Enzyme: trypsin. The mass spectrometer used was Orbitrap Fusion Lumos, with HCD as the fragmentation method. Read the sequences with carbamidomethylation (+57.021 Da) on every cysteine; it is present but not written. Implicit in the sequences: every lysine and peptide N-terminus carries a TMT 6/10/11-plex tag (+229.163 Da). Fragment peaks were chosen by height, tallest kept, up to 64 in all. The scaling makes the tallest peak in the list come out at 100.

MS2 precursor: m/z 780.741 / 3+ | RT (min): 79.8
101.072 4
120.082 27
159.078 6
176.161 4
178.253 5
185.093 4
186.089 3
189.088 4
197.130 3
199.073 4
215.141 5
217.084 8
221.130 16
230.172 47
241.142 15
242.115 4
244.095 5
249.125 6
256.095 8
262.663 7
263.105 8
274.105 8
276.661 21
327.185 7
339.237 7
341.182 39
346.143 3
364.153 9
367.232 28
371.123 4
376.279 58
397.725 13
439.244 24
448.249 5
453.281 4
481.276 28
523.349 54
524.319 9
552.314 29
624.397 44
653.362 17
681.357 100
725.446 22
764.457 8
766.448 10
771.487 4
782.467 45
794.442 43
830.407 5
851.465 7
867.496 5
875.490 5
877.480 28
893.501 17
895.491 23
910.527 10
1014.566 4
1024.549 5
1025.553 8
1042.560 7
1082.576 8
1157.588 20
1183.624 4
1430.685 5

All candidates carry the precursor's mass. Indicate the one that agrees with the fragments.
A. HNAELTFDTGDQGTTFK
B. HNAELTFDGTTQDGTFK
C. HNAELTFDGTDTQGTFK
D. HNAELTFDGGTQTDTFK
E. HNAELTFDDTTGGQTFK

HNAELTFDTGDQGTTFK (A). Matched ions (b and y): 23 for A, 19 for B, 21 for C, 17 for D and 17 for E.

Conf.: firm, 99%
Interpreted peaks:
- immonium Q, 101.072
- immonium F, 120.082
- int(TG), 159.078
- int(NA), 186.089
- int(DT-CO), 189.088
- int(LT-H2O), 197.130
- int(DT-H2O), 199.073
- int(LT), 215.141
- int(DT), 217.084
- int(TF-CO), 221.130
- intact tag, 230.172
- b2²⁺, 241.142
- int(DQ), 244.095
- int(TF), 249.125
- int(DTG-H2O), 256.095
- int(FD), 263.105
- int(DTG), 274.105
- b3²⁺, 276.661
- a1, 339.237
- b4²⁺, 341.182
- int(TFD-H2O), 346.143
- int(TFD), 364.153
- b1, 367.232
- y1, 376.279
- b5²⁺, 397.725
- b6-H2O²⁺, 439.244
- b6²⁺, 448.249
- a2, 453.281
- b2, 481.276
- y2, 523.349
- a3, 524.319
- b3, 552.314
- y3, 624.397
- a4, 653.362
- b4, 681.357
- y4, 725.446
- y5-H2O, 764.457
- a5, 766.448
- y5, 782.467
- b5, 794.442
- a6, 867.496
- b6-H2O, 877.480
- y6-NH3, 893.501
- b6, 895.491
- y6, 910.527
- a7, 1014.566
- b7-H2O, 1024.549
- y7, 1025.553
- b7, 1042.560
- y8, 1082.576
- b8, 1157.588
- y9, 1183.624
- b11, 1430.685